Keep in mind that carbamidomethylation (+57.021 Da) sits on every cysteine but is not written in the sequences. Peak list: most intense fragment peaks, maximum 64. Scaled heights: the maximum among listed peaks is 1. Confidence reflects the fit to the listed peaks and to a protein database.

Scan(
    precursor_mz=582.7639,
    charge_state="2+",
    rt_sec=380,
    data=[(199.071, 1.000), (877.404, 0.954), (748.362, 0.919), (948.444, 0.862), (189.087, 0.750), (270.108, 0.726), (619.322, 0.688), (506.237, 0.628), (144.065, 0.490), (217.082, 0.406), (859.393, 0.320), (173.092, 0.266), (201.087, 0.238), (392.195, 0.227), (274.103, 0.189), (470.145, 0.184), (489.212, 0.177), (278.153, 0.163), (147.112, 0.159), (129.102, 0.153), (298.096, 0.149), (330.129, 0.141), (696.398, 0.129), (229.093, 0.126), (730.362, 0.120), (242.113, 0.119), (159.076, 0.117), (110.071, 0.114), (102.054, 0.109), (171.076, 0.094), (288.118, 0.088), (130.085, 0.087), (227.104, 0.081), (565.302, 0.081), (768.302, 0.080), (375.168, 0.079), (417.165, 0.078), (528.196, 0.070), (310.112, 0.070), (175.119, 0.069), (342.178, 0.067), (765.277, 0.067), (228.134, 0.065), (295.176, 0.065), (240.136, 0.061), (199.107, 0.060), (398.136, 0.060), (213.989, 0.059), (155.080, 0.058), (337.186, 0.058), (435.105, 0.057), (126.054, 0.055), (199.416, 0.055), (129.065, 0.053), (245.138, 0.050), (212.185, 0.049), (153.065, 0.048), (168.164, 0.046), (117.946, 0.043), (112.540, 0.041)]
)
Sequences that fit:
1. DTAEEINNMK - 99%
Modified residues: none; Molecular formula: C46H77N13O20S; Theoretical neutral mass: 1163.5129 Da; Error: +0.3 ppm; Cleavages seen: 8 of 9; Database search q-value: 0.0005; Precursor neutral mass: 1163.513 Da; Order taken from the database: D1-T2
Assignments:
102.054 E immonium
129.102 y1-H2O
130.085 y1-NH3
147.112 y1
155.080 int(TA-H2O)
173.092 int(TA)
189.087 a2
199.071 b2-H2O
201.087 int(AE)
217.082 b2
228.134 int(IN)
229.093 int(NN)
270.108 b3-H2O
278.153 y2
288.118 b3
330.129 int(AEE)
342.178 int(INN)
375.168 y3-NH3
392.195 y3
417.165 b4
489.212 y4-NH3
506.237 y4
528.196 b5-H2O
619.322 y5
748.362 y6
859.393 y7-H2O
877.404 y7
948.444 y8

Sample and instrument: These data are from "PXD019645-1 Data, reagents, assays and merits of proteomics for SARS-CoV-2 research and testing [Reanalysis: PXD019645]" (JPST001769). Proteins were subjected to digestion with trypsin. Analysis was carried out on Orbitrap Fusion Lumos.